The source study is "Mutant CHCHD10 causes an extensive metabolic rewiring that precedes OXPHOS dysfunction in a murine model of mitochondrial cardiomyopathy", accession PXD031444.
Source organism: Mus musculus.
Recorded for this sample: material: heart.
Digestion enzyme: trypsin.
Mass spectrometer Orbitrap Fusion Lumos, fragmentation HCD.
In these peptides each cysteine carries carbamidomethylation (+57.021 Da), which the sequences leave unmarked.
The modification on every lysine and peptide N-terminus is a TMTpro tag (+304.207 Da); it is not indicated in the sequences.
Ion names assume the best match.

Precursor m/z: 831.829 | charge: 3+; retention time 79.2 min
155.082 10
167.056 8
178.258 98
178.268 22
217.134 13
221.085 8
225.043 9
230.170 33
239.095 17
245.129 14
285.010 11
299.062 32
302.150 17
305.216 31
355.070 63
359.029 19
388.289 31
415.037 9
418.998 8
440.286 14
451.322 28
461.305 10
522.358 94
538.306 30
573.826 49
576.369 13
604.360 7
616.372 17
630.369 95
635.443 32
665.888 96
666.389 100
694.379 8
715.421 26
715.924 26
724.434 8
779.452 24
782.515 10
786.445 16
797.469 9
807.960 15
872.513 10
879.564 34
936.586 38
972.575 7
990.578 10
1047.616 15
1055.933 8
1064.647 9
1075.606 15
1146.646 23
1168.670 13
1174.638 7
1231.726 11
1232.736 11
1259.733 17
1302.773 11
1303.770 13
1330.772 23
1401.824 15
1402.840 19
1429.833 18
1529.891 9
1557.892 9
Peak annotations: {"522.358": "y2", "635.443": "y3", "782.515": "y4", "879.564": "y5", "440.286": "y5++", "936.586": "y6", "1064.647": "y7", "1075.606": "b7", "538.306": "b7++", "1146.646": "b8", "573.826": "b8++", "1259.733": "b9", "630.369": "b9++", "1330.772": "b10", "665.888": "b10++", "1429.833": "b11", "715.421": "b11++", "1557.892": "b12", "779.452": "b12++", "807.960": "b13++", "1047.616": "y7-NH3", "1529.891": "y12-H2O", "1302.773": "a10", "155.082": "internal GP", "217.134": "internal PF-CO", "245.129": "internal PF", "302.150": "internal GPF", "305.216": "whole tag", "666.389": "b10++ isotope", "715.924": "b11++ isotope", "1303.770": "a10 isotope"}
Best candidate: GSRVEIEAIAVQGPFIKA, 0.99
Chemical formula: C101[13C]14H191N25[15N]4O31; Monoisotopic mass: 2492.4612 Da; Bond coverage: 10 of 17; Protein match: 2-iminobutanoate/2-iminopropanoate deaminase (Rida, P52760); Taxon: Mus musculus; Stretches of unproven order: G1-E7, K17-A18